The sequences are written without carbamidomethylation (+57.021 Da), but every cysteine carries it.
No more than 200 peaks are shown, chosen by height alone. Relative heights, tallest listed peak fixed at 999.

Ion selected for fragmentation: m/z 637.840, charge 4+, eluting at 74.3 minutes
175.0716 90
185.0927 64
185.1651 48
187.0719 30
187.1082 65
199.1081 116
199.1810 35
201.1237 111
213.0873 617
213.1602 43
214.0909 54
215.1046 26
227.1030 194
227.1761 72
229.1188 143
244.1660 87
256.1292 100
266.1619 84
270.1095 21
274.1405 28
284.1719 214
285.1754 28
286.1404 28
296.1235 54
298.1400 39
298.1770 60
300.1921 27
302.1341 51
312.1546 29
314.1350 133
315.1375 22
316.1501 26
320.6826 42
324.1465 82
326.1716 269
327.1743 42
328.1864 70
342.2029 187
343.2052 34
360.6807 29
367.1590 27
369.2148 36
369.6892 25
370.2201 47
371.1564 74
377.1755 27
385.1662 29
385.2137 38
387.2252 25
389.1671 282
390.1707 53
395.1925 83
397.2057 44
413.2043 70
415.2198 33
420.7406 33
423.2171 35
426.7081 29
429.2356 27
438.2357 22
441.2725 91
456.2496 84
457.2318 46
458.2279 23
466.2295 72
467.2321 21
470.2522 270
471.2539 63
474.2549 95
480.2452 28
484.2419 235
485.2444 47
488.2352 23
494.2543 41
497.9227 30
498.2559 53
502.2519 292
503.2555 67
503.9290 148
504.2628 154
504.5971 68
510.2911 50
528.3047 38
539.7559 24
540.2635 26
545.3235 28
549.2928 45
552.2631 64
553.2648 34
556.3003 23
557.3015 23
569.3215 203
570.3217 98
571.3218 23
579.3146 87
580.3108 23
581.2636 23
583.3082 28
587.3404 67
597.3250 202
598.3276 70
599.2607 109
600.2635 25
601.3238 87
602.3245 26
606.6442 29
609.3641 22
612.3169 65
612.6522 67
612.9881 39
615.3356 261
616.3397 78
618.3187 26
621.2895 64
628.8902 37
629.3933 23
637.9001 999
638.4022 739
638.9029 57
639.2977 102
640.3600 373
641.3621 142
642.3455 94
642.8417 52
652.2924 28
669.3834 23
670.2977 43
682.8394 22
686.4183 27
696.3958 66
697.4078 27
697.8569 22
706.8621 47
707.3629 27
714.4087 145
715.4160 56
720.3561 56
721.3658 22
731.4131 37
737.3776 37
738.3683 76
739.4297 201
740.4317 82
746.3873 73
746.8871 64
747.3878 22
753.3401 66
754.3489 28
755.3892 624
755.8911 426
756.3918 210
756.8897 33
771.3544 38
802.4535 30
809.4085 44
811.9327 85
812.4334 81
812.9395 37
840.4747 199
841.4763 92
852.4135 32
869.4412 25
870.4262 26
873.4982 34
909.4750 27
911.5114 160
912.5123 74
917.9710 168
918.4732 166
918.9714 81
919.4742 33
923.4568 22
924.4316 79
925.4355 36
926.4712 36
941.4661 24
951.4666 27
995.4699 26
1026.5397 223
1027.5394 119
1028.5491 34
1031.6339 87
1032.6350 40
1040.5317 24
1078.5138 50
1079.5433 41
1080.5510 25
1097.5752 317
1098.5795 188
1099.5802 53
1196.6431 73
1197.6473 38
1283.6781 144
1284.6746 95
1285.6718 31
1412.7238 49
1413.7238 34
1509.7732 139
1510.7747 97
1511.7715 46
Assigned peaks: 284.1719 (y2 +HK), 470.2522 (y3 +W), 569.3215 (y4 +V), 640.3600 (y5 +A), 320.6826 (y5++), 739.4297 (y6 +V), 370.2201 (y6++), 840.4747 (y7 +T), 420.7406 (y7++), 911.5114 (y8 +A), 1026.5397 (y9 +D), 1097.5752 (y10 +A), 549.2928 (y10++), 1196.6431 (y11 +V), 1283.6781 (y12 +S), 642.3455 (y12++), 1412.7238 (y13 +E), 706.8621 (y13++), 1509.7732 (y14 +P), 755.3892 (y14++), 503.9290 (y14+++), 811.9327 (y15++ +L), 869.4412 (y16++ +D), 917.9710 (y17++ +P), 612.3169 (y17+++), 175.0716 (b2 +SS), 274.1405 (b3 +V), 389.1671 (b4 +D), 502.2519 (b5 +I), 615.3356 (b6 +L), 714.4087 (b7 +V), 266.1619 (y2-H2O), 697.8569 (y13-H2O++), 746.3873 (y14-H2O++), 256.1292 (b3-H2O), 371.1564 (b4-H2O), 484.2419 (b5-H2O), 597.3250 (b6-H2O), 696.3958 (b7-H2O), 474.2549 (a5), 587.3404 (a6), 686.4183 (a7), 185.0927 (int PD-CO), 185.1651 (int LV-CO), 187.0719 (int AD), 187.1082 (int SV), 199.1081 (int PE-CO), 199.1810 (int IL-CO), 201.1237 (int TV), 213.0873 (int PD), 213.1602 (int LV), 215.1046 (int VD), 227.1030 (int PE), 227.1761 (int IL), 229.1188 (int DI), 286.1404 (int VAD), 296.1235 (int PES-H2O), 298.1400 (int ESV-H2O), 302.1341 (int SVD), 312.1546 (int VPD), 314.1350 (int PES), 316.1501 (int ESV), 324.1465 (int WH), 326.1716 (int PDL), 328.1864 (int VDI), 342.2029 (int DIL), 413.2043 (int PESV), 415.2198 (int SVDI), 423.2171 (int VWH), 441.2725 (int VDIL), 494.2543 (int AVWH), 552.2631 (int PDLPE), 599.2607 (int PESVAD), 639.2977 (int PDLPES), 214.0909 (int PD isotope), 285.1754 (y2 isotope), 315.1375 (int PES isotope), 327.1743 (int PDL isotope), 343.2052 (int DIL isotope), 390.1707 (b4 isotope), 471.2539 (y3 isotope), 485.2444 (b5-H2O isotope), 503.2555 (b5 isotope), 504.2628 (y14+++ isotope), 504.5971 (y14+++ 2nd isotope), 553.2648 (int PDLPE isotope), 570.3217 (y4 isotope), 571.3218 (y4 2nd isotope), 598.3276 (b6-H2O isotope), 600.2635 (int PESVAD isotope), 612.6522 (y17+++ isotope), 612.9881 (y17+++ 2nd isotope), 616.3397 (b6 isotope), 641.3621 (y5 isotope), 642.8417 (y12++ isotope), 697.4078 (b7-H2O isotope), 707.3629 (y13++ isotope), 715.4160 (b7 isotope), 740.4317 (y6 isotope), 746.8871 (y14-H2O++ isotope), 747.3878 (y14-H2O++ 2nd isotope), 755.8911 (y14++ isotope), 756.3918 (y14++ 2nd isotope), 756.8897 (y14++ 3rd isotope), 812.4334 (y15++ isotope), 812.9395 (y15++ 2nd isotope), 841.4763 (y7 isotope), 912.5123 (y8 isotope), 918.4732 (y17++ isotope), 918.9714 (y17++ 2nd isotope), 919.4742 (y17++ 3rd isotope), 1027.5394 (y9 isotope), 1028.5491 (y9 2nd isotope), 1098.5795 (y10 isotope), 1099.5802 (y10 2nd isotope), 1197.6473 (y11 isotope), 1284.6746 (y12 isotope), 1285.6718 (y12 2nd isotope), 1413.7238 (y13 isotope), 1510.7747 (y14 isotope), 1511.7715 (y14 2nd isotope)
Proposed sequence: SSVDILVPDLPESVADATVAVWHK 99%
Chemical formula: C115H182N28O37; Calculated monoisotopic mass: 2547.3221 Da; Share of listed intensity explained: 73%; Bond coverage: 21 of 23; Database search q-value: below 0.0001; From protein: Dihydrolipoyllysine-residue succinyltransferase component of 2-oxoglutarate dehydrogenase complex (odhB, A0A6L9JJH7); Protein positions: 2-25; Taxon: Photorhabdus laumondii; Precursor neutral mass: 2547.331 Da; Order not shown by the fragments: H23-K24
Likely also present: TWQTQPALLAASVAIWR [z=3] - 545.3235 (y4), 731.4131 (y6), 802.4535 (y7), 873.4982 (y8), 926.4712 (b8)

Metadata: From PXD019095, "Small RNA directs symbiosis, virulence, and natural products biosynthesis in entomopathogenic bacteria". The sample analysed here came from Photorhabdus laumondii. Digestion of the proteins employed trypsin. These spectra were measured on Q Exactive.